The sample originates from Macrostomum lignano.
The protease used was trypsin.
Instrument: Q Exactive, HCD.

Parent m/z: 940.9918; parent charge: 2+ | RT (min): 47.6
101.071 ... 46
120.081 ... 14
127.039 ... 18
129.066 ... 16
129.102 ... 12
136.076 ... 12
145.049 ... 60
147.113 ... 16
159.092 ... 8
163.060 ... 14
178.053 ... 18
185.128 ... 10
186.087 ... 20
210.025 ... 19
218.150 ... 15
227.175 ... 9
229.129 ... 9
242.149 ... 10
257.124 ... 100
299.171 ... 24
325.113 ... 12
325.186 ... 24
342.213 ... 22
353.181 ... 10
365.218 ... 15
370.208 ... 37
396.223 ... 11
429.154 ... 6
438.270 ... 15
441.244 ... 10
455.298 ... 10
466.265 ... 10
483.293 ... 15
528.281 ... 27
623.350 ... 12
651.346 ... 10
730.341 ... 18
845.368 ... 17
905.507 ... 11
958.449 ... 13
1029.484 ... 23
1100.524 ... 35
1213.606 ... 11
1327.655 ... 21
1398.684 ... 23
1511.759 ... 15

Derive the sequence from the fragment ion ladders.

Precursor: m/z 940.9918; charge: 2+; neutral mass: 1879.969 Da.

Take water plus a proton (19.018) as the start and read the y series from the C-terminus:
y1 147.113: +128.095 = K
y2 218.150: +71.037 = A
y3 365.218: +147.068 = F
y4 528.281: +163.063 = Y
y6 730.341: +202.060 = a gap that fits A + M, or D + S (order open)
y7 845.368: +115.027 = D
y8 958.449: +113.081 = L/I
y9 1029.484: +71.035 = A
y10 1100.524: +71.040 = A
y11 1213.606: +113.082 = L/I
y12 1327.655: +114.049 = N
y13 1398.684: +71.029 = A
Between the last y ion and the whole peptide (MH+): 482.29 = residues not identified by this step

b ladder from the N-terminus, baseline proton = 1.007:
b ion 129.066: +128.059 = a gap that fits Q, or A + G (order open)
b ion 257.124: +128.058 = Q
b ion 370.208: +113.084 = L/I
b ion 483.293: +113.085 = L/I

From these steps alone: [128.059]QLLANLAALD[202.060]YFAK. L is written for L/I.

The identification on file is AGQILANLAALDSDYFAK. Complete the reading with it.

Gap 128.059 -> AG (128.059)
Gap 202.060 -> SD (202.059)
Its calculated mass is 1879.968 Da, and the precursor gives 1879.969.

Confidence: firm, 99%
Ion assignments: 101.07 a2 | 120.08 Imm-F | 129.07 b2 | 129.10 y1-H2O | 136.08 Imm-Y | 147.11 y1 | 185.13 internal LA | 186.09 internal GQ | 218.15 y2 | 227.18 internal IL | 229.13 a3 | 242.15 internal QI | 257.12 b3 | 299.17 internal GQI | 342.21 a4 | 353.18 b4-NH3 | 365.22 y3 | 370.21 b4 | 455.30 a5 | 466.27 b5-NH3 | 483.29 b5 | 528.28 y4 | 651.35 b7-NH3 | 730.34 y6 | 845.37 y7 | 958.45 y8 | 1029.48 y9 | 1100.52 y10 | 1213.61 y11 | 1327.66 y12 | 1398.68 y13